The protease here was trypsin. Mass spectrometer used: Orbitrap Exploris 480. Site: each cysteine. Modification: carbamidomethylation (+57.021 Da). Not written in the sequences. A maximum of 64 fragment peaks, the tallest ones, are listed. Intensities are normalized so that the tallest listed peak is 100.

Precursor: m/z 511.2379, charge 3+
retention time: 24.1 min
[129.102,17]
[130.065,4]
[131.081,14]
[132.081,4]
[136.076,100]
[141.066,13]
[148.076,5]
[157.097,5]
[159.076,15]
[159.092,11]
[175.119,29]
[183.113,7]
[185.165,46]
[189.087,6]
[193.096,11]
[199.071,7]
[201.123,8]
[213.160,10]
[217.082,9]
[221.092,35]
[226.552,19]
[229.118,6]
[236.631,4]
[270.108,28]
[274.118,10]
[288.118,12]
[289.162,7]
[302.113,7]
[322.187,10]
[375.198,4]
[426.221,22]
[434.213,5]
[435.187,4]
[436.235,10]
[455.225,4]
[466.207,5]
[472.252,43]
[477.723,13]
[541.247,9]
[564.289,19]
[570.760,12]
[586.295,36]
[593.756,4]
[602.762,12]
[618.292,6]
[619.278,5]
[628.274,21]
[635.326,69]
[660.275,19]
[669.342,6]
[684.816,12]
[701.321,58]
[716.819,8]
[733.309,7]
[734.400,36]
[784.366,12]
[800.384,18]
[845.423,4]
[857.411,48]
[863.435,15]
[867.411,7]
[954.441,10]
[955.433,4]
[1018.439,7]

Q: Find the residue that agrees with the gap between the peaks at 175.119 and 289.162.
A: The gap comes to 114.043. The residue that fits is asparagine (N), residue mass 114.043.

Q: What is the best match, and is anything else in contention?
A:
* VLDWSM[Oxidation]DKDHNR [confident, 99%]

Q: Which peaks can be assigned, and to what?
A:
159.092	immonium W
175.119	y1
185.165	a2
213.160	b2
289.162	y2
426.221	y3
466.207	y7^2
541.247	y4
570.760	y9-CH4SO^2
593.756	y9-H2O^2
602.762	y9^2
628.274	y10-CH4SO^2
660.275	y10^2
669.342	y5
684.816	y11-CH4SO^2
716.819	y11^2
784.366	y6
867.411	y7-CH4SO
954.441	y8-CH4SO
1018.439	y8
Likely also present: YGVDNPAER, charge 2, m/z 510.74; its peaks: b2 221.092, y3 375.198, b4 435.187, y4 472.252, y5 586.295, y6 701.321, y8 857.411